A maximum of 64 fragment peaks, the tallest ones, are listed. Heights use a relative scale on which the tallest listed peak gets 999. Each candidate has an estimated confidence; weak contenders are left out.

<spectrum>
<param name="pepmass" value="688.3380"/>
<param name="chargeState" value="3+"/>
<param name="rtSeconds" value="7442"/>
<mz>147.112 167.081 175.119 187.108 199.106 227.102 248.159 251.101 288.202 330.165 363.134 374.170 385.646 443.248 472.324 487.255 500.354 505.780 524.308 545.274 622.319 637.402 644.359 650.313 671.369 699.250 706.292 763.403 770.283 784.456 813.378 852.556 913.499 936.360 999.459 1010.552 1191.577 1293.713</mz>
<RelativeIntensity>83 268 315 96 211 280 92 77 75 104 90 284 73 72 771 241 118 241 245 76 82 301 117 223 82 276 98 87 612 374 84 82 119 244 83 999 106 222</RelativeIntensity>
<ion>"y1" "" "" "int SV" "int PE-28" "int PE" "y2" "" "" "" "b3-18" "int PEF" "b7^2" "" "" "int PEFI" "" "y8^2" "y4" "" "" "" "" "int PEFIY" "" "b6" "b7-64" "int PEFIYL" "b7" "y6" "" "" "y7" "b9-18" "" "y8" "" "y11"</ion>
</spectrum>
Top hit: NEHGM(ox)NAPSVPEFIYLTK, 99%
Modified residues: oxidation on M5 | Elemental formula: C92H139N23O29S | Monoisotopic mass: 2061.9830 Da | Precursor mass error: +4.5 ppm | Share of listed intensity explained: 65% | Bonds covered: 8 of 17 | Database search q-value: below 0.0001 | From protein: Transcription regulatory protein SNF2 (SNF2, P22082) | Position in protein: 25-42 | Precursor neutral mass: 2061.992 Da

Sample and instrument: Taxonomy: Saccharomyces cerevisiae. Experimental condition: material: whole cell lysate, affinity pulldown eluate; medium: YPD; time: mid-exponential phase. Enzyme used for proteolysis: trypsin. For these measurements the instrument was Q Exactive.